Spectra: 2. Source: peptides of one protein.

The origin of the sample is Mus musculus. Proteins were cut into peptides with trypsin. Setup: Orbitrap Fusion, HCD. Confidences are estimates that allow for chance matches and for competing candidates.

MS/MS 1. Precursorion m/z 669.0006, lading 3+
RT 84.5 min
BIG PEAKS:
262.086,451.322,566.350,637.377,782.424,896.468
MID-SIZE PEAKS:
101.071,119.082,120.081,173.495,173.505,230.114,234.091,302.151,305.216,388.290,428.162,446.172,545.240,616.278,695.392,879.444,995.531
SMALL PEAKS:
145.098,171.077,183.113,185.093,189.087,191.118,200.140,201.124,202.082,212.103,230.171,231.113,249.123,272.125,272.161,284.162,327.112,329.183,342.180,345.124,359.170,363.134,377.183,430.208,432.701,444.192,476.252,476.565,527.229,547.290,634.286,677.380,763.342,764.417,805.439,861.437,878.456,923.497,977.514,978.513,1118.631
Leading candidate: TC[+57.0215]TTVAFTQVNSEDK[+304.2071]
Certainty: 0.99
Runners-up: none close
Labelled peaks:
566.350  y2
451.322  y1
896.468  y5
782.424  y4
262.086  b2
120.081  F immonium
230.114  internal TQ
695.392  y3
446.172  b4-H2O
879.444  y5-NH3
616.278  b6-H2O
995.531  y6
305.216  intact tag
101.071  Q immonium
234.091  a2
545.240  b5-H2O
345.124  b3-H2O
212.103  internal TQ-H2O
363.134  b3
677.380  y3-H2O
634.286  b6
231.113  internal FT-H2O
183.113  internal TV-H2O
359.170  internal FTQ-H2O
342.180  internal QVN
978.513  y6-NH3
878.456  y5-H2O
202.082  internal NS
249.123  internal FT
764.417  y4-H2O
272.161  internal TVA
329.183  internal TQV
377.183  internal FTQ
201.124  internal TV
476.252  internal FTQV
763.342  b7-H2O

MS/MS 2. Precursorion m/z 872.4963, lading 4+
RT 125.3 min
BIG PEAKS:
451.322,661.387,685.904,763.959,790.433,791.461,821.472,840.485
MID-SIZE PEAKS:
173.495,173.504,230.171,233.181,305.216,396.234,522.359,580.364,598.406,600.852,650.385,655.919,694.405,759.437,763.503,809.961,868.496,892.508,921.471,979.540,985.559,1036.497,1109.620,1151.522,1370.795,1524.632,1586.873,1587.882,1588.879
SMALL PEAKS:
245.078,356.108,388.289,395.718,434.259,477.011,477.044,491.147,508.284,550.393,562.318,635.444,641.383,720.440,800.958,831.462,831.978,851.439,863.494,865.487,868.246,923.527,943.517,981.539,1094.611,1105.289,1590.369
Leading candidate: [+304.2071]-K[+304.2071]TC[+57.0215]TTVAFTQVN[+0.9840]SEDK[+304.2071]GALAK[+304.2071]
Certainty: 0.98
Runners-up: none close
Labelled peaks:
685.904  b7^2+
451.322  y1
821.472  y10^2+
763.959  y9^2+
600.852  b5^2+
759.437  b8^2+
305.216  intact tag
650.385  b6^2+
985.559  y13^2+
598.406  y6^2+
809.961  b9^2+
655.919  y7^2+
868.496  parent-NH3^4+ M+1
763.503  y5
522.359  y2
1370.795  b7
635.444  y3
923.527  b11^2+
800.958  b9-H2O^2+
868.246  parent-NH3^4+
720.440  y8^2+
1094.611  y15^2+
641.383  b6-H2O^2+

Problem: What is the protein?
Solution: Large ribosomal subunit protein eL8 (Rpl7a, P12970).

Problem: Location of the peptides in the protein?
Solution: KTCTTVAFTQVNSEDKGALAK (197-217), TCTTVAFTQVNSEDK (198-212).

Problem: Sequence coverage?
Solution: 8% coverage, from 21 of 266 residues.